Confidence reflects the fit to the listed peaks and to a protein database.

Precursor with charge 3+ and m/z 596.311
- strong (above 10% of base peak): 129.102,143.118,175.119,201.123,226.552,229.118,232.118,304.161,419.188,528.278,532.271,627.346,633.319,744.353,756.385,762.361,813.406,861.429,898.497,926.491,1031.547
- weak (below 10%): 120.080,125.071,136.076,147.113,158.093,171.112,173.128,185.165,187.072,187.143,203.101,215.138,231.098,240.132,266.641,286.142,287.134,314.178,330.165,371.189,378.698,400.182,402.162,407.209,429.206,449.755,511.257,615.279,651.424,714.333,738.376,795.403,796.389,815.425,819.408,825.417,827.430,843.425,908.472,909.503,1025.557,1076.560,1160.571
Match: KQGDVVEGIVETIDER
Reliability: 0.99
Modifications: none | Chemical formula: C75H127N21O29 | Explained intensity: 85% | Bond coverage: 13 of 15 | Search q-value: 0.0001 | Protein match: (E)-4-hydroxy-3-methyl-but-2-enyl pyrophosphate reductase (Ferpe_1885, H9UEJ1) | Protein positions: 499-514
Peak assignments:
120.080 → b2-H2O²⁺
143.118 → internal-GI-CO
158.093 → y1-NH3
171.112 → internal-GI
175.119 → y1
187.072 → internal-EG
187.143 → internal-TI-CO
201.123 → internal-VE-CO
203.101 → internal-ET-CO
215.138 → internal-TI
229.118 → internal-VE
231.098 → internal-ET
240.132 → b2-NH3
266.641 → y4²⁺
287.134 → y2-NH3
304.161 → y2
314.178 → b3
330.165 → internal-VET
378.698 → b7²⁺
400.182 → internal-QGDV
402.162 → y3-NH3
407.209 → b8²⁺
419.188 → y3
429.206 → b4
511.257 → b5-NH3
528.278 → b5
532.271 → y4
627.346 → b6
633.319 → y5
738.376 → b7-H2O
744.353 → y6-H2O
756.385 → b7
762.361 → y6
795.403 → b8-H2O
796.389 → b8-NH3
813.406 → b8
843.425 → y7-H2O
861.429 → y7
898.497 → a9
908.472 → b9-H2O
926.491 → b9
1025.557 → b10
1031.547 → y9
1160.571 → y10

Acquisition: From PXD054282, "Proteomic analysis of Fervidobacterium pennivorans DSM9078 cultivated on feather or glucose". The biological source of the sample is Fervidobacterium pennivorans DSM 9078. The peptides come from proteins digested with trypsin. Which instrument? Orbitrap Exploris 480.